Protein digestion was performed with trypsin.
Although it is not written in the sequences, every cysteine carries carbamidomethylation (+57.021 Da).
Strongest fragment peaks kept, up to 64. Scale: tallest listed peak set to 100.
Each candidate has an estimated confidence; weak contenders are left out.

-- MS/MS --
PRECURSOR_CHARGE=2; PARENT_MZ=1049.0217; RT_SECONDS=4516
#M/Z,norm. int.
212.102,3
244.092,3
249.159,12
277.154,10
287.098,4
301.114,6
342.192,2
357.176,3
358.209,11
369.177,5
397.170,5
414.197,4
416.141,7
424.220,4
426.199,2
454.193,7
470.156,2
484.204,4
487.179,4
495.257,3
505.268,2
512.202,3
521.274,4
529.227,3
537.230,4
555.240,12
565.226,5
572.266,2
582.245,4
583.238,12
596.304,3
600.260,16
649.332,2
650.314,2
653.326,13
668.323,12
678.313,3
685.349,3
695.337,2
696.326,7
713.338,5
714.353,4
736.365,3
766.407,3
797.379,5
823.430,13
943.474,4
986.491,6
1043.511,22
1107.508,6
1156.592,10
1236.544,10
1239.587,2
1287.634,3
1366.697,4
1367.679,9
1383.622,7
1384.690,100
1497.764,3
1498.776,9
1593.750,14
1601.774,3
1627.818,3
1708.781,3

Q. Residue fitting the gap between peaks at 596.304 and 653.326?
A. A difference of 57.022 is observed; it matches glycine (G), residue mass 57.021.

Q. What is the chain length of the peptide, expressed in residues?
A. 20 residues in total.

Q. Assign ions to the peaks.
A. y3 +NYK (424.220), y4 +A (495.257), y5 +T (596.304), y6 +G (653.326), y7 +L (766.407), y8 +G (823.430), y9 +Y (986.491), y10 +G (1043.511), y11 +L (1156.592), y12 +M (1287.634), y13 +P (1384.690), y14 +I (1497.764), b4 (357.176), b6 +NE (600.260), b7 +I (713.338), y13-H2O (1366.697), y13-NH3 (1367.679), b5-NH3 (454.193), b6-H2O (582.245), b6-NH3 (583.238), b7-H2O (695.337), b7-NH3 (696.326), a6 (572.266), a7 (685.349), int. NE (244.092), int. DGN (287.098), int. GNE (301.114), int. GNEI (414.197), int. DGNE (416.141)

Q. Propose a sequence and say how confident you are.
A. LADGNEIPMLGYGLGTANYK
Confidence in the match: secure, 99%
Could also be: none in contention
Probably mixed in: YLLDPLFENQESGAYPNK, charge 2, m/z 1049.51; its peaks: b2 (277.154), y3 (358.209), b4 (505.268), y4 (521.274), y6 (649.332), y7 (736.365), y10 (1107.508), y11 (1236.544), y12 (1383.622), y14 (1593.750), y15 (1708.781)